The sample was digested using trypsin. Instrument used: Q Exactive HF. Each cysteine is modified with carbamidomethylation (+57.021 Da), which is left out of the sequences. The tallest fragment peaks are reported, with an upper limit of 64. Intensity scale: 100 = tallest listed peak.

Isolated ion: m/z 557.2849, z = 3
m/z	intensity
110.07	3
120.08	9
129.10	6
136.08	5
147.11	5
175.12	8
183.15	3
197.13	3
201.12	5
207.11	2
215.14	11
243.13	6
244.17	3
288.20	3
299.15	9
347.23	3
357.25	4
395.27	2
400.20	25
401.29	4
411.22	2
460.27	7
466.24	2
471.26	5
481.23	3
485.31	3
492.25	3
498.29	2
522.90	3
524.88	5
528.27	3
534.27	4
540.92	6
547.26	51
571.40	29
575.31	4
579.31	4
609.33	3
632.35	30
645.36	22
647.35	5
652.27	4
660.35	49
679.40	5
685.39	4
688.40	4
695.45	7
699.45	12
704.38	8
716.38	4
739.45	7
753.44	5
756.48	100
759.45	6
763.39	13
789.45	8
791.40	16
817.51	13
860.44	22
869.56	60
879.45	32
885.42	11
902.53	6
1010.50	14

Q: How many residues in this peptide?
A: 15 residues long.

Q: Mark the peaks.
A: 147.11 is y1 +K; 347.23 is y3 +SI; 645.36 is y6 +SPN; 879.45 is y8 +SF; 1010.50 is y9 +M; 400.20 is b4; 547.26 is b5 +F; 660.35 is b6 +L; 129.10 is y1-18; 632.35 is a6; 120.08 is imm(F)

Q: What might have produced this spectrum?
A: RAGDFLMSFSPNSIK
P(correct): 99%
Not ruled out: none in contention

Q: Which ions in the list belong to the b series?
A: b4, b5 and b6.

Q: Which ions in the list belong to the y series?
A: y1, y3, y6, y8 and y9.

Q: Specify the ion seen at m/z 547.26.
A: The peak at m/z 547.26 is assigned to b5, which represents the first 5 residues (RAGDF), charge 1+.